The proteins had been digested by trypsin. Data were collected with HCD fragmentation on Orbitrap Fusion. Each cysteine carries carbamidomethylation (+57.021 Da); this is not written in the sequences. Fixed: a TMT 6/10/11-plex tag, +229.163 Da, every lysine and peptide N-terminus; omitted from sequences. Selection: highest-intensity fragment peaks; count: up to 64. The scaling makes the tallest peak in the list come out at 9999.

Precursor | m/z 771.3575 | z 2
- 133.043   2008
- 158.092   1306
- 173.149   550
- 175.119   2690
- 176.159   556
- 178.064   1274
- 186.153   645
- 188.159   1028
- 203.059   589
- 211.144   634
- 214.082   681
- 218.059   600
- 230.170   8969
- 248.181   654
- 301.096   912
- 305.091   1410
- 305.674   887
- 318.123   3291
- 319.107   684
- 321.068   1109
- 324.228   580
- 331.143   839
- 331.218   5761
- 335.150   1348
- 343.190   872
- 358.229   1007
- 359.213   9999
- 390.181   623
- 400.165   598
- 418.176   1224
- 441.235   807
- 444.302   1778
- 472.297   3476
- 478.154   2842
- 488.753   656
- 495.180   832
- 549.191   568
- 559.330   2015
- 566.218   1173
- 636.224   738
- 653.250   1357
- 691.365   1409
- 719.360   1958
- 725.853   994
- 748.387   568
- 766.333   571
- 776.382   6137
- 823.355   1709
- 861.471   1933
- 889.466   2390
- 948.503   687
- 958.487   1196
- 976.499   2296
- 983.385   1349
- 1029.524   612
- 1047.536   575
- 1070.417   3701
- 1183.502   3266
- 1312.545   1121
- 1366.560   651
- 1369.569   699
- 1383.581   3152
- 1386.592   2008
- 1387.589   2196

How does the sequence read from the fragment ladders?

At charge 2+, a precursor m/z of 771.3575 gives a neutral mass of 1540.700 Da.

In the y series, reading runs from the C-terminus and begins at water plus a proton (19.018):
y1 175.119: +156.101 = R
y2 335.150: +160.031 = C(+57.02)
y3 495.180: +160.030 = C(+57.02)
y4 566.218: +71.038 = A
y5 653.250: +87.032 = S
y6 766.333: +113.083 = L/I
y7 823.355: +57.022 = G
y8 983.385: +160.030 = C(+57.02)
y9 1070.417: +87.032 = S
y10 1183.502: +113.085 = L/I
Intact peptide (MH+) less the final y ion: 358.21 = E with the terminal +229.16

With a proton (1.007) as the starting point, the b ladder from the N-terminus reads:
b1 359.213: +358.206 = E with the terminal +229.16
b2 472.297: +113.084 = L/I
b3 559.330: +87.033 = S
b4 719.360: +160.030 = C(+57.02)
b5 776.382: +57.022 = G
b6 889.466: +113.084 = L/I
b7 976.499: +87.033 = S
b8 1047.536: +71.037 = A
MH+ less water exceeds the last b ion by 476.16, corresponding to unidentified residues

The matching sequence is EISCGLSACCR, which has a calculated mass of 1540.700 Da. Telling L from I takes more than these masses.

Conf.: very strong
Annotation: Imm-C(cam) at 133.043 | y1-NH3 at 158.092 | y1 at 175.119 | internal CG at 218.059 | cleaved tag at 230.170 | internal SAC-H2O at 301.096 | internal SCG at 305.091 | y2-NH3 at 318.123 | internal SAC at 319.107 | internal CC at 321.068 | internal CGL at 331.143 | a1 at 331.218 | y2 at 335.150 | b1 at 359.213 | internal ISCG at 418.176 | a2 at 444.302 | b2 at 472.297 | y3-NH3 at 478.154 | y3 at 495.180 | y4-NH3 at 549.191 | b3 at 559.330 | y4 at 566.218 | y5-NH3 at 636.224 | y5 at 653.250 | a4 at 691.365 | b4 at 719.360 | a5 at 748.387 | y6 at 766.333 | b5 at 776.382 | y7 at 823.355 | a6 at 861.471 | b6 at 889.466 | a7 at 948.503 | b7-H2O at 958.487 | b7 at 976.499 | y8 at 983.385 | b8-H2O at 1029.524 | b8 at 1047.536 | y9 at 1070.417 | y10 at 1183.502